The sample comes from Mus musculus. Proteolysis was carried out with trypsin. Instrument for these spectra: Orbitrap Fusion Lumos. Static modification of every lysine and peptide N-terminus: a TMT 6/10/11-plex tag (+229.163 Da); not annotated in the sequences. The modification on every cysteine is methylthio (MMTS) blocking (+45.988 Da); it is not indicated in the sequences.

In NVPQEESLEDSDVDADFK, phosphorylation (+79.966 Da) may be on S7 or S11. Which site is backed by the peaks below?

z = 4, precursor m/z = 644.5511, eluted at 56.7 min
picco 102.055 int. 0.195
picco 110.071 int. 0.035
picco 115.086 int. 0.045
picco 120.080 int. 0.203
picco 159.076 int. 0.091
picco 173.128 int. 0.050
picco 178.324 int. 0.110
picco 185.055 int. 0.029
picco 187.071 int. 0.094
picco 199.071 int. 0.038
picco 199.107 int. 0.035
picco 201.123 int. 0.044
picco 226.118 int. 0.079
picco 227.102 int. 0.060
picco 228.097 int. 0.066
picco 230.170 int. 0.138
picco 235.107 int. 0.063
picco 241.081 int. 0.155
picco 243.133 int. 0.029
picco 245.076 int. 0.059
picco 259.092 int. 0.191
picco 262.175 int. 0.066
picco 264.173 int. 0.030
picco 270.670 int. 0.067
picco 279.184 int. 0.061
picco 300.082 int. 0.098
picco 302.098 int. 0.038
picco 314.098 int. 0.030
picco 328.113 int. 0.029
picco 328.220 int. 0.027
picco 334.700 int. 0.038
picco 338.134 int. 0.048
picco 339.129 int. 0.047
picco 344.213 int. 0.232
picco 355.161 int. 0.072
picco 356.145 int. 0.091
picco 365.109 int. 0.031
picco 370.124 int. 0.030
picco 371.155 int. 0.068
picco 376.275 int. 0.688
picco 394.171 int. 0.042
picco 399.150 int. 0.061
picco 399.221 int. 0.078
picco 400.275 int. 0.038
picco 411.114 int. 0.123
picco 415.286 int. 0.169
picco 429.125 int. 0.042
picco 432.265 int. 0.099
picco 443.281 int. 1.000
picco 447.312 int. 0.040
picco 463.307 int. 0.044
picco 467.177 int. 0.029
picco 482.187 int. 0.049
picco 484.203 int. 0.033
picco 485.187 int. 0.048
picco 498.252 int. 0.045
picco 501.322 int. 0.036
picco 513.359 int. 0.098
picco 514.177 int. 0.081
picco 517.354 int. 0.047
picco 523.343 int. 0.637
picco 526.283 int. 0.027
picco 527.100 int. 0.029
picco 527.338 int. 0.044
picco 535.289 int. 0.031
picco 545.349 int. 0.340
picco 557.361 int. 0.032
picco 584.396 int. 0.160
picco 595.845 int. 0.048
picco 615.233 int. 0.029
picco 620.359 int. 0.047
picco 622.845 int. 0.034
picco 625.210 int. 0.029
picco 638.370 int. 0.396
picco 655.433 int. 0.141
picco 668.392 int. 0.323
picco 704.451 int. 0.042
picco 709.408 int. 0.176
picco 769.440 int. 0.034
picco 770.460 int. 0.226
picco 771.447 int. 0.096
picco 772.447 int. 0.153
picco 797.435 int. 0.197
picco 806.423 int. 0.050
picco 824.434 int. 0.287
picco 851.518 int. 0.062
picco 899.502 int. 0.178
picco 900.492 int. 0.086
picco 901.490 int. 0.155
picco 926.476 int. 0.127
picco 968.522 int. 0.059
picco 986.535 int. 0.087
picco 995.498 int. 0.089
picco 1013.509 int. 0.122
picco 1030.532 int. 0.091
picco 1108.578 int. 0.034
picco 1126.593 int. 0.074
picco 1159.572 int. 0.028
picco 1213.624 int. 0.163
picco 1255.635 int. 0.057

For b7 at 1013.509, b8 at 1126.593 and b9 at 1255.635, S11 gives a match and placement on S7 gives none. The modification is located at S11, i.e. NVPQEESLEDS(ph)DVDADFK.

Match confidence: very strong, 98%
Matched peaks:
376.275 y1
523.343 y2
262.175 y2^2+
638.370 y3
709.408 y4
824.434 y5
344.213 b1
443.281 b2
668.392 b4
797.435 b5
926.476 b6
1013.509 b7
1126.593 b8
1255.635 b9
620.359 y3-H2O
806.423 y5-H2O
995.498 b7-H2O
1108.578 b8-H2O
415.286 a2
769.440 a5
159.076 DA-CO internal
173.128 SL-CO internal
187.071 DA internal
201.123 SL internal
226.118 PQ internal
241.081 EE-H2O internal
243.133 LE internal
245.076 ED internal
259.092 EE internal
302.098 DAD internal
355.161 PQE internal
484.203 PQEE internal
527.100 EDS(ph)D internal
102.055 imm. E
120.080 imm. F
230.170 tag ion